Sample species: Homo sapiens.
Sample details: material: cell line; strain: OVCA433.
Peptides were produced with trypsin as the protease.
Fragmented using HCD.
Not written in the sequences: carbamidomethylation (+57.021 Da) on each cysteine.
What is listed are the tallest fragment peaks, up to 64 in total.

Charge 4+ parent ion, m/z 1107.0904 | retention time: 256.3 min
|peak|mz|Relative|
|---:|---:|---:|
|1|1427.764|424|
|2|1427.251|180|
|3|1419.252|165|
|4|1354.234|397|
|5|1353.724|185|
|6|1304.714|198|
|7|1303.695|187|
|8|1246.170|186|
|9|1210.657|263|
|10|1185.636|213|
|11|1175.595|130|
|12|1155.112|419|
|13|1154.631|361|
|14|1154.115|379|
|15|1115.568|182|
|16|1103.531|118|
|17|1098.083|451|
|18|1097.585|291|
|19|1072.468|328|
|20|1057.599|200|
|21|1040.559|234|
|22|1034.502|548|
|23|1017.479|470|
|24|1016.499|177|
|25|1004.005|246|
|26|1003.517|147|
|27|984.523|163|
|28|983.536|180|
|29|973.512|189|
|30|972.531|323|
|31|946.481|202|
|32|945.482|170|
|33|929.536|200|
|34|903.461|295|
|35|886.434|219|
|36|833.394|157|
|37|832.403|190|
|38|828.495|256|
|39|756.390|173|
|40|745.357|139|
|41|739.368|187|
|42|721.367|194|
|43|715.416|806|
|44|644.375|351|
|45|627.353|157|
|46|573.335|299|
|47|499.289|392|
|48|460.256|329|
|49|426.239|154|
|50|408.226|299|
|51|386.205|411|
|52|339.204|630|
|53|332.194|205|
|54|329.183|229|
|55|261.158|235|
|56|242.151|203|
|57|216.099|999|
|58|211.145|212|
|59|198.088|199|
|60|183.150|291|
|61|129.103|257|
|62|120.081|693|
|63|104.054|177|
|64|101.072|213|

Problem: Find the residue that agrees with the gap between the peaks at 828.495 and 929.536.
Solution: Spacing 101.041 -> threonine (T), residue mass 101.048.

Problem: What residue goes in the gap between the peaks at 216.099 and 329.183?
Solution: Spacing 113.084 -> leucine or isoleucine (L/I), residue mass 113.084.

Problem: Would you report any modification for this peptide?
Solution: No, there is none to report.

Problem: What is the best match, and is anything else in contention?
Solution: TNIGIQEFMPLQSLFTNALLNDIESSHLLQQTIAALQANK, probability 0.99

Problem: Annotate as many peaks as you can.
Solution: 101.072 Imm-Q | 104.054 Imm-M | 120.081 Imm-F | 129.103 y1-H2O | 183.150 int PL-CO | 198.088 b2-H2O | 211.145 int PL | 216.099 b2 | 242.151 int IQ | 261.158 y2 | 329.183 b3 | 332.194 y3 | 339.204 int PLQ | 386.205 b4 | 426.239 int PLQS | 460.256 y4 | 499.289 b5 | 573.335 y5 | 627.353 b6 | 644.375 y6 | 715.416 y7 | 739.368 b7-NH3 | 756.390 b7 | 828.495 y8 | 886.434 b8-NH3 | 903.461 b8 | 929.536 y9 | 1016.499 b9-H2O | 1017.479 b9-NH3 | 1034.502 b9 | 1040.559 y19++ | 1057.599 y10 | 1097.585 y20++ | 1098.083 y20++ 13C | 1154.115 y21++ | 1185.636 y11 | 1210.657 y22++ | 1246.170 y23++ | 1353.724 y25++ | 1354.234 y25++ 13C | 1427.251 y26++ | 1427.764 y26++ 13C

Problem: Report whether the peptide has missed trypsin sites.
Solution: No missed cleavages.

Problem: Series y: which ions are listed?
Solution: y2, y3, y4, y5, y6, y7, y8, y9, y10, y11, y19, y20, y21, y22, y23, y25 and y26.

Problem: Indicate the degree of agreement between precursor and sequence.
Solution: The calculated m/z comes out at 1107.0835, for an error of +6.2 ppm.